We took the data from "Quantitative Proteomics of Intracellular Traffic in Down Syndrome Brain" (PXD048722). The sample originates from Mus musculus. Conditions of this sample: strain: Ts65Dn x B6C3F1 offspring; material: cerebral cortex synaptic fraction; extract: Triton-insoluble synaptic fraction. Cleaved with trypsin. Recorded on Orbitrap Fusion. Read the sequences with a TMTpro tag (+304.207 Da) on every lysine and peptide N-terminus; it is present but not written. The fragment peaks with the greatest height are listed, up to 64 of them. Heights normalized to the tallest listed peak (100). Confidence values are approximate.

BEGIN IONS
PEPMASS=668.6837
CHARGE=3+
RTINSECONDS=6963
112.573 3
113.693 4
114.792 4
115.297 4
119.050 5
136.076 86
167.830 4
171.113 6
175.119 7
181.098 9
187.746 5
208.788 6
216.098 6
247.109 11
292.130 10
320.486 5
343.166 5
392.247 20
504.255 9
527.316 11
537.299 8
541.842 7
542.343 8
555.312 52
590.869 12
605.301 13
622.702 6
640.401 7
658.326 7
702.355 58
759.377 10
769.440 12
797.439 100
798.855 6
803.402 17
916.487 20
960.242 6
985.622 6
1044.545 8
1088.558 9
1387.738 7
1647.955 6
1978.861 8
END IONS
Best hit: SYIEYQLTPTNTNR (0.99)
Modified residues: only the fixed ones
Elemental formula: C82[13C]7H139N21[15N]2O29
Calculated monoisotopic mass: 2003.0285 Da
Intensity explained: 75%
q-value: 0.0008
From protein: Sorting nexin-9 (Snx9, Q91VH2)
Protein's organism: Mus musculus
Precursor neutral mass: 2003.029 Da
Residues the ladder does not order: I3-E4, N11-N13
Interpreted peaks: y1 175.119; y4 504.255; y5 605.301; y6 702.355; y7 803.402; y8 916.487; y9 1044.545; b1 392.247; b2 555.312; b4 797.439; b6 1088.558; y6-NH3++ 343.166; b2-H2O 537.299; a2 527.316; a3 640.401; a4 769.440; internal-TN 216.098; internal-YQ 292.130; imm Y 136.076